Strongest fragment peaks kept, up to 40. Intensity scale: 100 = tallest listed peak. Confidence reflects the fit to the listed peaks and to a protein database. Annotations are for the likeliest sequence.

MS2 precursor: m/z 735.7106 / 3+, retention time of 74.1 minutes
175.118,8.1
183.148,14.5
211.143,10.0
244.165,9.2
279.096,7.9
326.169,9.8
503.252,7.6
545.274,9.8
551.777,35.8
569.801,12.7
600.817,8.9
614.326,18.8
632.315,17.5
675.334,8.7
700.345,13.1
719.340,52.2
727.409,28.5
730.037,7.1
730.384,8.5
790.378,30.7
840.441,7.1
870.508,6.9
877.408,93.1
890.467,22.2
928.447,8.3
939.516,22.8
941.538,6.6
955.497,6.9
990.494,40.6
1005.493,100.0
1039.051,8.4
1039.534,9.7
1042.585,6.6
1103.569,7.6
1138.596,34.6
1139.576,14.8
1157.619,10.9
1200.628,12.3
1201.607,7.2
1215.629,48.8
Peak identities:
y1: 175.118
y4: 545.274
y5: 632.315
y6: 719.340
y7: 790.378
y8: 877.408
y9: 990.494
y10: 1103.569
y11: 1200.628
y11²⁺: 600.817
b5: 614.326
b6: 727.409
b7: 890.467
b8: 1005.493
b8²⁺: 503.252
b9²⁺: 551.777
b10: 1215.629
prec-NH3³⁺: 730.037
internal-PL-CO: 183.148
internal-PL: 211.143
internal-YD: 279.096
internal-DPL: 326.169
Best hit: RETNLLYDPLLSASSNQQR, probability 99%
Molecular formula: C93H153N29O33; Monoisotopic mass: 2204.1186 Da; Explained intensity: 74%; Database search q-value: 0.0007; Precursor neutral mass: 2204.110 Da; Peptide ends: one end was not made by the enzyme; Order taken from the database: R1-L5, N16-Q18

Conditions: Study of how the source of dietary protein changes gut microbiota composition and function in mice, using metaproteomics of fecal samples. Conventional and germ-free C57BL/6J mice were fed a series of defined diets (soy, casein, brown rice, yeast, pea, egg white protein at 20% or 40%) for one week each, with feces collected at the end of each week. Recorded for this sample: strain: C57BL/6J; material: feces; treatment: 20% casein protein diet. Protein cleavage by trypsin. Note that the data were acquired on Q Exactive HF with HCD fragmentation.